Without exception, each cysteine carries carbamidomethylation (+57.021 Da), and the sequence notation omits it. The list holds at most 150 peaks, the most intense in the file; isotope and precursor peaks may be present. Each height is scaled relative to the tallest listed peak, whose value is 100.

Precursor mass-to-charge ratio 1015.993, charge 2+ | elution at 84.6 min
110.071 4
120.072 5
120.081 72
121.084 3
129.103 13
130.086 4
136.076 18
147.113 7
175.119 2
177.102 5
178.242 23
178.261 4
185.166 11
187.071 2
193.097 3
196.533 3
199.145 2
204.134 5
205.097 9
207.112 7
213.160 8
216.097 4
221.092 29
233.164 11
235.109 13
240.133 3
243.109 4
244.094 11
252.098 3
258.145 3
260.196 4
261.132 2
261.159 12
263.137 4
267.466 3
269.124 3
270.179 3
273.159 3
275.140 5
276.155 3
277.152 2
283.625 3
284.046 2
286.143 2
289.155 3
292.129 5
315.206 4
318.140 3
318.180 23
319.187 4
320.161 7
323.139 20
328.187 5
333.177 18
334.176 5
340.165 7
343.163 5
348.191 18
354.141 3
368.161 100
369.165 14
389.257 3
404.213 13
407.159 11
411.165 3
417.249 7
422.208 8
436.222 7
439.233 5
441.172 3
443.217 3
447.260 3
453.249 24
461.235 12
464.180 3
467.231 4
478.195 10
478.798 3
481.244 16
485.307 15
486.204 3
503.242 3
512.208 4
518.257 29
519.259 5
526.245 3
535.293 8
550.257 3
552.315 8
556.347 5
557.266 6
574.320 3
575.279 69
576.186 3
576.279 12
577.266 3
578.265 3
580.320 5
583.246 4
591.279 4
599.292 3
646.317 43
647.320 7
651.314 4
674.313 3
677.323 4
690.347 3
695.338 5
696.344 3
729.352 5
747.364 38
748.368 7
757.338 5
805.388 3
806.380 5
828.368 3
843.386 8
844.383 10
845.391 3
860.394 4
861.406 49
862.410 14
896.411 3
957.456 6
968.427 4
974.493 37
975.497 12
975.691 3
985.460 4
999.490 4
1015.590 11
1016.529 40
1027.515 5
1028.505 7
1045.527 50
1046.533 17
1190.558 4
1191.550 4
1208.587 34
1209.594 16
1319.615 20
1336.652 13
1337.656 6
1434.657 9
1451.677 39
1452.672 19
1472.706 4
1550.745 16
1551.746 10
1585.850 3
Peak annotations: 147.113 = y1 +K; 276.155 = y2 +E; 333.177 = y3 +G; 404.213 = y4 +A; 461.235 = y5 +G; 518.257 = y6 +G; 575.279 = y7 +G; 646.317 = y8 +A; 747.364 = y9 +T; 861.406 = y10 +N; 974.493 = y11 +L; 1045.527 = y12 +A; 1208.587 = y13 +Y; 1336.652 = y14 +Q; 1451.677 = y15 +D; 1550.745 = y16 +V; 221.092 = b2 +YG; 368.161 = b3 +F; 481.244 = b4 +L; 695.338 = b6 +VD; 129.103 = y1-H2O; 130.086 = y1-NH3; 258.145 = y2-H2O; 557.266 = y7-H2O; 729.352 = y9-H2O; 844.383 = y10-NH3; 957.456 = y11-NH3; 1027.515 = y12-H2O; 1028.505 = y12-NH3; 1319.615 = y14-NH3; 1434.657 = y15-NH3; 677.323 = b6-H2O; 805.388 = b7-H2O; 806.380 = b7-NH3; 193.097 = a2; 340.165 = a3; 453.249 = a4; 177.102 = int. GF-CO; 185.166 = int. LV-CO; 187.071 = int. GE; 205.097 = int. GF; 207.112 = int. YA-CO; 213.160 = int. LV; 216.097 = int. NT; 233.164 = int. FL-CO; 235.109 = int. YA; 243.109 = int. AGGG; 244.094 = int. DQ; 261.159 = int. FL; 292.129 = int. QY; 318.180 = int. GFL; 328.187 = int. LVD; 343.163 = int. VDQ; 348.191 = int. YAL; 407.159 = int. DQY; 417.249 = int. GFLV; 478.195 = int. DQYA; 120.081 = F immonium; 136.076 = Y immonium; 121.084 = F immonium iso1; 369.165 = b3 iso1; 519.259 = y6 iso1; 576.279 = y7 iso1; 647.320 = y8 iso1; 696.344 = b6 iso1; 748.368 = y9 iso1; 845.391 = y10-NH3 iso1; 862.410 = y10 iso1; 975.497 = y11 iso1; 1046.533 = y12 iso1; 1209.594 = y13 iso1; 1337.656 = y14 iso1; 1452.672 = y15 iso1; 1551.746 = y16 iso1
Call: YGFLVDQYALNTAGGGAGEK
Estimated probability: 99%
Also possible: nothing close
PTMs: none | Matched intensity: 76% | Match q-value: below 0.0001 | Precursor neutral mass: 2029.971 Da | Order taken from the database: Y1-G2

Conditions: The specimen is from Moorella thermoacetica ATCC 39073. The sample: strain: ATCC 39073. The proteins were cleaved with trypsin. The instrument in this experiment was Orbitrap Fusion Lumos; ions were fragmented by HCD.